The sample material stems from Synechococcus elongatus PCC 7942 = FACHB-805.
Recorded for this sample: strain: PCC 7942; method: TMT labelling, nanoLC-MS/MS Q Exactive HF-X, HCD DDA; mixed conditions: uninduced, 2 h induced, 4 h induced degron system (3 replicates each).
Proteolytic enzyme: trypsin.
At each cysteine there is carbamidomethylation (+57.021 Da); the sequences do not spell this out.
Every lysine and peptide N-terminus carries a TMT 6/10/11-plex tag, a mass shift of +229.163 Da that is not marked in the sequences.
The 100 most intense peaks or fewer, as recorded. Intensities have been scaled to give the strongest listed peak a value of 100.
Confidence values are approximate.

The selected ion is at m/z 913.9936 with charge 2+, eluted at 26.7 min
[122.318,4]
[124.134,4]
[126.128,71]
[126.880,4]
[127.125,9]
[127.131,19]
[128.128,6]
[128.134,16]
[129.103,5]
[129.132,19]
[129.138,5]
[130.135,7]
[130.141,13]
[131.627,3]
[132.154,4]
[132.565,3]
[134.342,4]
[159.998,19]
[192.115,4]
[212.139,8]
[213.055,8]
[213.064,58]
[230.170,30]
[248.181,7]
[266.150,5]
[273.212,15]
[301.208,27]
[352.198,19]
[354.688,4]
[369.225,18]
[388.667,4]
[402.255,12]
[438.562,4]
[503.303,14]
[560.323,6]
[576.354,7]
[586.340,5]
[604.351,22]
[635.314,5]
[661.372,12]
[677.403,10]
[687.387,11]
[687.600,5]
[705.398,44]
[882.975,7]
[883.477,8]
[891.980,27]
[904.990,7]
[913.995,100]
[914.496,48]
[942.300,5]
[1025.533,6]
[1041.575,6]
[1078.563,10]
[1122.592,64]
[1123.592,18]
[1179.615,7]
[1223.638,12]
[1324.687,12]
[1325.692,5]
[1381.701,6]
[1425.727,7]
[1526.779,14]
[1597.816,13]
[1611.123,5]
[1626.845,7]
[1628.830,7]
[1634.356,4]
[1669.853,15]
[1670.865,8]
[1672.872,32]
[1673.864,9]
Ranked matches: {"ATTTTPPAAGTGTTPPR": "confident"}
Modified residues: only the fixed ones
Calculated mass: 1825.9737 Da
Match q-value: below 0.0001
Stretches of unproven order: P7-A9, G10-T14, P15-R17
Identified fragments:
ion	m/z
reporter ion	126.128
reporter ion	127.125
reporter ion	127.131
reporter ion	128.128
reporter ion	128.134
reporter ion	129.132
reporter ion	129.138
reporter ion	130.135
reporter ion	130.141
cleaved tag	230.170
int(PPA)	266.150
a1	273.212
b1	301.208
y3-NH3	352.198
y3	369.225
b2	402.255
b3	503.303
a4	576.354
b4-H2O	586.340
b4	604.351
a5	677.403
b5-H2O	687.387
b5	705.398
p-H2O²⁺	904.990
p²⁺	913.995
p²⁺ M+1	914.496
y11	1025.533
b9	1041.575
y12	1122.592
y12 M+1	1123.592
y13	1223.638
y14	1324.687
y14 M+1	1325.692
y15	1425.727
y16	1526.779